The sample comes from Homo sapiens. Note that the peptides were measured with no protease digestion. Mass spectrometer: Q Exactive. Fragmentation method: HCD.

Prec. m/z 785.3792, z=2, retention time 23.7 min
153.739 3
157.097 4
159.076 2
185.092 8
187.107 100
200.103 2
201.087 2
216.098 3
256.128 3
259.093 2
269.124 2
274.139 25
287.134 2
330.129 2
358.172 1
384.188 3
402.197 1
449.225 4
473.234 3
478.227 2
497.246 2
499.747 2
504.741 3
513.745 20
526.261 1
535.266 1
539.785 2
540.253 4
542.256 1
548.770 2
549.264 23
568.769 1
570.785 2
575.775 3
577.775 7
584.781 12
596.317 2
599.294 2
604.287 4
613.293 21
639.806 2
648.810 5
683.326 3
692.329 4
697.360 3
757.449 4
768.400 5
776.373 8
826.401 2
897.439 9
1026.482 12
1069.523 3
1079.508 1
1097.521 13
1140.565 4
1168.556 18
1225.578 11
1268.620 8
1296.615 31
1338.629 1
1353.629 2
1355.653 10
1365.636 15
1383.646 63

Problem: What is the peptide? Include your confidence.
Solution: APRGDVTAEEAAGASPA, 0.99

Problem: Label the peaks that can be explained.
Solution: 187.107 y2 | 1383.646 b15 | 1296.615 b14 | 274.139 y3 | 549.264 b11²⁺ | 613.293 b13²⁺ | 513.745 b10²⁺ | 1168.556 b12 | 1365.636 b15-H2O | 1097.521 b11 | 584.781 b12²⁺ | 1026.482 b10 | 1225.578 b13 | 1355.653 a15 | 897.439 b9 | 1268.620 a14 | 776.373 precursor-H2O²⁺ | 185.092 internal SP | 648.810 b14²⁺ | 768.400 b8 | 692.329 b15²⁺ | 540.253 b11-H2O²⁺ | 449.225 b9²⁺ | 604.287 b13-H2O²⁺ | 1140.565 a12 | 157.097 internal SP-CO | 504.741 b10-H2O²⁺ | 216.098 internal GAS | 384.188 y5-H2O | 683.326 b15-H2O²⁺ | 256.128 y3-H2O | 697.360 b7 | 575.775 b12-H2O²⁺ | 1069.523 a11 | 473.234 y6 | 287.134 internal AGAS | 497.246 b5 | 259.093 internal EE | 596.317 b6 | 201.087 internal AE | 330.129 internal AEE | 639.806 b14-H2O²⁺ | 200.103 internal AAG | 159.076 internal AS | 1079.508 b11-H2O | 402.197 y5 | 526.261 y7-H2O

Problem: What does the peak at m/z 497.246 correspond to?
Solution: The m/z 497.246 peak is b5, meaning the first 5 residues (APRGD), charge 1+.

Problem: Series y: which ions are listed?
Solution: y2, y3, y5 and y6.

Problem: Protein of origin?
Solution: MARCKS-related protein (MARCKSL1, P49006), residues 8 to 24.

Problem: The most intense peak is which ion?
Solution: m/z: 187.107 | Ion: y2 | Description: the last 2 residues (PA), charge 1+